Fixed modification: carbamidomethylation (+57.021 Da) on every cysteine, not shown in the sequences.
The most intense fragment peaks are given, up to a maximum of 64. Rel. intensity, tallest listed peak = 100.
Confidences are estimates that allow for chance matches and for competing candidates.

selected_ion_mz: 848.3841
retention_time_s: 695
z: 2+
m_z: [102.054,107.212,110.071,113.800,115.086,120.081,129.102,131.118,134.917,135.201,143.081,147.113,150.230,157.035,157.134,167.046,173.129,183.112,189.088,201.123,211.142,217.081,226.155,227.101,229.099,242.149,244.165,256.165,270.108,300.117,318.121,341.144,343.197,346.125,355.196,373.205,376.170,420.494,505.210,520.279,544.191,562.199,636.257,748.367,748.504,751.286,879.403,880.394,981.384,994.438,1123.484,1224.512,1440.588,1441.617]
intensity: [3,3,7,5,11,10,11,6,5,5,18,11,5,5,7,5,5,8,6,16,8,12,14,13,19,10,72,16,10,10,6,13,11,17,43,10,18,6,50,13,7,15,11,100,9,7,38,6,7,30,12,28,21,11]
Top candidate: AAISETEDMPMFEPK
Match confidence: very strong, 99%
Other possibilities: none
Modified residues: none | Chemical formula: C73H114N16O26S2 | Bonds covered: 12 of 14 | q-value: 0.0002 | Order not shown by the fragments: P10-M11
Peak assignments: 102.05 is imm E | 115.09 is a2 | 120.08 is imm F | 129.10 is y1-H2O | 143.08 is b2 | 147.11 is y1 | 173.13 is int(IS-CO) | 183.11 is int(IS-H2O) | 189.09 is int(SE-CO) | 201.12 is int(IS) | 217.08 is int(SE) | 226.16 is y2-H2O | 227.10 is int(EP) | 229.10 is int(MP) | 244.17 is y2 | 256.17 is b3 | 343.20 is b4 | 346.13 is int(TED) | 355.20 is y3-H2O | 373.21 is y3 | 376.17 is int(PMF) | 505.21 is int(PMFE) | 520.28 is y4 | 748.37 is y6 | 879.40 is y7 | 994.44 is y8 | 1123.48 is y9 | 1224.51 is y10 | 1440.59 is y12

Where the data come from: Recorded for this sample: material: cells. The digestion used trypsin. The mass spectrometer was Orbitrap Fusion Lumos.